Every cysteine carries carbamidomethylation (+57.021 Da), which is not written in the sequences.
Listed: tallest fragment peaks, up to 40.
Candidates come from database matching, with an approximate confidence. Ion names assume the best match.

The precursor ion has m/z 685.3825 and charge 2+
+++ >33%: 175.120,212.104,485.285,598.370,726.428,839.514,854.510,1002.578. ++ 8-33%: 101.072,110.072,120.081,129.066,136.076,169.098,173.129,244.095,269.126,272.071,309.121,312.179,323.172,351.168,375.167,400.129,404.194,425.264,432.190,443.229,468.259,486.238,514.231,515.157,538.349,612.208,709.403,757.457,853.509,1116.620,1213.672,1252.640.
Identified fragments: y1 at 175.120 | y4 at 485.285 | y5 at 598.370 | y6 at 726.428 | y7 at 839.514 | y8 at 1002.578 | y9 at 1116.620 | y10 at 1213.672 | y4-NH3 at 468.259 | y6-NH3 at 709.403 | b4-NH3 at 351.168 | b5-NH3 at 514.231 | int PN at 212.104 | int GPN at 269.126 | int PNY at 375.167 | int GPNY at 432.190 | Q immonium at 101.072 | Y immonium at 136.076
First choice: VGPNYLQLPVNR
ID confidence: 0.99
Also possible: none
Modified residues: none; Calculated monoisotopic mass: 1368.7514 Da; Intensity explained: 60%; Cleavages seen: 8 of 11; Taxon: Streptomyces rimosus; Order taken from the database: V1-G2, P9-N11

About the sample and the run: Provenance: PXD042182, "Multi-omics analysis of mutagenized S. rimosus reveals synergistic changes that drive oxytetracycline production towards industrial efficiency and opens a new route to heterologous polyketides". The sample was taken from Streptomyces rimosus subsp. rimosus. Sample details: material: cells. Peptides were generated by digestion with trypsin. The mass spectrometer used for acquisition was Q Exactive HF. The software merged each recognised isotope cluster into one peak at charge 1.